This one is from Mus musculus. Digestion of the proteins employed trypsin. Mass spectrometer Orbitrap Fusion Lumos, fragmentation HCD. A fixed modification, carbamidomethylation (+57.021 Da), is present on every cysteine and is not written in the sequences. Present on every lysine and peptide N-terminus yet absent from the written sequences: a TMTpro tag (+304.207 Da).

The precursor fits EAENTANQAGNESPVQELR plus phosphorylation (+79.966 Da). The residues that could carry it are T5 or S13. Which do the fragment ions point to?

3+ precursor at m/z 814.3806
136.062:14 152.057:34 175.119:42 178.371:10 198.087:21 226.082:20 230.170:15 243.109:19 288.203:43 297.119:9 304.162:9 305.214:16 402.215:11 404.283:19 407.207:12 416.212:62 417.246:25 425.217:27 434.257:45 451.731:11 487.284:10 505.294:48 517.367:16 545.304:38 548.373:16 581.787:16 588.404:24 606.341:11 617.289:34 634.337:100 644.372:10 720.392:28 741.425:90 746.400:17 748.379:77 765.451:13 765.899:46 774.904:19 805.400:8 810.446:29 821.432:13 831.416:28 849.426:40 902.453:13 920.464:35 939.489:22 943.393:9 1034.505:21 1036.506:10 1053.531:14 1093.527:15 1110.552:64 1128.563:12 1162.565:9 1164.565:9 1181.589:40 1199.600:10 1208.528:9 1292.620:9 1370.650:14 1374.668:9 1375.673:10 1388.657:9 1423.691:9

Take b5 at 849.426, b6 at 920.464 and b7 at 1034.505: this evidence fits S13 and not T5. Site assignment: S13 (EAENTANQAGNES(+79.97)PVQELR).

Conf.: near certain
Fragment annotation: 175.119 -> y1, 243.109 -> internal NQ, 288.203 -> y2, 305.214 -> intact tag, 417.246 -> y3, 434.257 -> b1, 487.284 -> b2-H2O, 505.294 -> b2, 545.304 -> y4, 606.341 -> a3, 634.337 -> b3, 644.372 -> y5, 741.425 -> y6, 748.379 -> b4, 810.446 -> y7-H3PO4, 821.432 -> a5, 831.416 -> b5-H2O, 849.426 -> b5, 902.453 -> b6-H2O, 920.464 -> b6, 939.489 -> y8-H3PO4, 1034.505 -> b7, 1053.531 -> y9-H3PO4, 1110.552 -> y10-H3PO4, 1162.565 -> b8, 1181.589 -> y11-H3PO4, 1208.528 -> y10, 1423.691 -> y13-H3PO4